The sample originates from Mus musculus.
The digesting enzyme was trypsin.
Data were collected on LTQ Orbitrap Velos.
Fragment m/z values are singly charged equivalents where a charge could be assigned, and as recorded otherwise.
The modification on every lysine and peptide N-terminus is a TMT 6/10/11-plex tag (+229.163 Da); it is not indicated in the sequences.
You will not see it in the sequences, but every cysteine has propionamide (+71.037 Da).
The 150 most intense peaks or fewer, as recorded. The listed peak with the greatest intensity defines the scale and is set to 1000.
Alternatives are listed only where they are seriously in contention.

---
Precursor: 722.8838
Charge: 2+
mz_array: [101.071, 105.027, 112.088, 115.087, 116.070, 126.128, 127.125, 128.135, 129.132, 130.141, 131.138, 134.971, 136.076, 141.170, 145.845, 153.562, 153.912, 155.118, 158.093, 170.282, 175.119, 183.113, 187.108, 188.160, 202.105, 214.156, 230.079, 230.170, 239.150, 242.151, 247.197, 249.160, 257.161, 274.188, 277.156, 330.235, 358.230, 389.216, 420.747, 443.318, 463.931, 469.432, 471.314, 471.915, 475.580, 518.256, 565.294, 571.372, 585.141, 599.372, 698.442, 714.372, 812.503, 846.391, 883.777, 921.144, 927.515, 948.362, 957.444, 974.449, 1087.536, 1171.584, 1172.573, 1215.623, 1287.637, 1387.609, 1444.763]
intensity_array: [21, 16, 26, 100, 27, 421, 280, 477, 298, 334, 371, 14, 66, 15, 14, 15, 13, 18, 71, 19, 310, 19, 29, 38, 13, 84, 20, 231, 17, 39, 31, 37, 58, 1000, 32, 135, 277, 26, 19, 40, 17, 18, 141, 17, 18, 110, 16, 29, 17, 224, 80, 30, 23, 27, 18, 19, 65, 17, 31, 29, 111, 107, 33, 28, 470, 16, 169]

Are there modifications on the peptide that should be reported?
No reportable modification.

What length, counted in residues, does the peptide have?
Its length is 10 residues.

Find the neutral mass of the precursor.
1443.753 Da, which is the difference m/z − 1.00728 multiplied by 2.

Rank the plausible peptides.
QIQVNDEDVR [99%]

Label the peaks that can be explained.
y2 (274.188) | reporter (128.135) | reporter (126.128) | reporter (131.138) | reporter (130.141) | y1 (175.119) | reporter (129.132) | reporter (127.125) | b1 (358.230) | whole tag (230.170) | b3 (599.372) | precursor (1444.763) | b2 (471.314) | a1 (330.235) | y9 (1087.536) | y4 (518.256) | b8 (1171.584) | internal IQ-CO (214.156) | b4 (698.442) | y1-NH3 (158.093) | b6 (927.515) | y2-NH3 (257.161) | a2 (443.318) | internal IQ (242.151) | y8-NH3 (957.444) | precursor-NH3^2+ (714.372) | a3 (571.372) | y8 (974.449) | y7 (846.391) | y3 (389.216) | immonium R-NH3 (112.088) | immonium Q (101.071) | internal ND (230.079)

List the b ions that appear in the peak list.
b1, b2, b3, b4, b6 and b8.

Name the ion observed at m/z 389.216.
At m/z 389.216 the ion is y3, which denotes the last 3 residues (DVR), charge 1+.

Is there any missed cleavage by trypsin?
No, none.